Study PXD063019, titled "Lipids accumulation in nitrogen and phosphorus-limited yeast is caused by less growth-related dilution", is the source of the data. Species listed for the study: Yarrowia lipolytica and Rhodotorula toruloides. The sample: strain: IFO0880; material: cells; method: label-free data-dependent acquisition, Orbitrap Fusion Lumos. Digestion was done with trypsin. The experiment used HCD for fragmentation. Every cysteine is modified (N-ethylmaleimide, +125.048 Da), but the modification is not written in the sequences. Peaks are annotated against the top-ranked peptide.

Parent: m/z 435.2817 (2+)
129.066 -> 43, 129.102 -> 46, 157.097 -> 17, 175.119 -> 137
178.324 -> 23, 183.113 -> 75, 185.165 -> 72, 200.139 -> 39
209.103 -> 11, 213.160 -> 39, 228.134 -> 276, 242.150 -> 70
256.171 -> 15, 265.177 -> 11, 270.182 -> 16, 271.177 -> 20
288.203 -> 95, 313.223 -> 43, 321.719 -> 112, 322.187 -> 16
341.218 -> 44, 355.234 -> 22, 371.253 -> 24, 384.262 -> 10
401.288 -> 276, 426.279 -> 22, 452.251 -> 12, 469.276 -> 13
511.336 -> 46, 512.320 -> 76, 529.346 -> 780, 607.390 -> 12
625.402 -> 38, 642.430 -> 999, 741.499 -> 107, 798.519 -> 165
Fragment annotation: 642.430 y_5, 529.346 y_4, 228.134 b_3, 401.288 y_3, 798.519 y_7, 175.119 y_1, 321.719 y_5 2+, 741.499 y_6, 288.203 y_2, 512.320 y_4-NH3, 185.165 VL-CO internal, 242.150 LQ internal, 511.336 y_4-H2O, 129.102 GV-CO internal, 341.218 b_4, 129.066 b_2, 313.223 a_4, 213.160 VL internal, 200.139 a_3, 625.402 y_5-NH3, 371.253 y_6 2+, 355.234 LQL internal, 426.279 precursor-H2O 2+, 271.177 y_2-NH3, 157.097 GV internal, 270.182 GVL internal, 469.276 b_5, 452.251 b_5-NH3, 265.177 y_4 2+, 384.262 y_3-NH3
Top candidate: AGVLQLLR, probability 0.99
Modifications: none; Formula: C39H72N12O10; Precursor mass error: -0.7 ppm; Explained intensity: 96%; Bond coverage: 7 of 7; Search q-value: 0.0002